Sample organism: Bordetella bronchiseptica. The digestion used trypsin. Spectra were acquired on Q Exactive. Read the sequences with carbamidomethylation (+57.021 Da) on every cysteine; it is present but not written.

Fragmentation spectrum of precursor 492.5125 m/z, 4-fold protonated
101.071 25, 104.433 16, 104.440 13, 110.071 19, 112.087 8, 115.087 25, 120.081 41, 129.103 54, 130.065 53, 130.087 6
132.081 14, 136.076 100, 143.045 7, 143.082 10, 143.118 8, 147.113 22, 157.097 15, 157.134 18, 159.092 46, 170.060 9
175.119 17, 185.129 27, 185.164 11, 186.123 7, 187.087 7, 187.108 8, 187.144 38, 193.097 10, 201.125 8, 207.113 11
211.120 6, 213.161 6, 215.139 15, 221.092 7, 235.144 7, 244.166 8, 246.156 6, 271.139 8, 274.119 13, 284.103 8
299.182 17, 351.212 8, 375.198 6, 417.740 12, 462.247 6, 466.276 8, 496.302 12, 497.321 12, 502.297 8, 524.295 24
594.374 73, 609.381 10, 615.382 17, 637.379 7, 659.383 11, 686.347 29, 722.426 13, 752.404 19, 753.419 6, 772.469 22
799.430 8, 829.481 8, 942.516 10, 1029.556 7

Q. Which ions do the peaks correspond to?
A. 147.113 (y1 +K), 244.166 (y2 +P), 497.321 (y4 +PR), 594.374 (y5 +P), 722.426 (y6 +Q), 942.516 (y8 +GY), 1029.556 (y9 +S), 143.082 (b2 +AA), 299.182 (b3 +R), 524.295 (b5 +PQ), 637.379 (b6 +I), 752.404 (b7 +D), 129.103 (y1-H2O), 130.087 (y1-NH3), 115.087 (a2), 496.302 (a5), 609.381 (a6), 351.212 (PPR internal), 101.071 (Imm-Q), 112.087 (Imm-R-NH3), 136.076 (Imm-Y), 159.092 (Imm-W)

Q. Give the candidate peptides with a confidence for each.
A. AARPQIDWSGYQPPRPK
ID confidence: 0.99

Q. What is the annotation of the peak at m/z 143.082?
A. Peak at m/z 143.082, assigned b2: the first 2 residues (AA), charge 1+.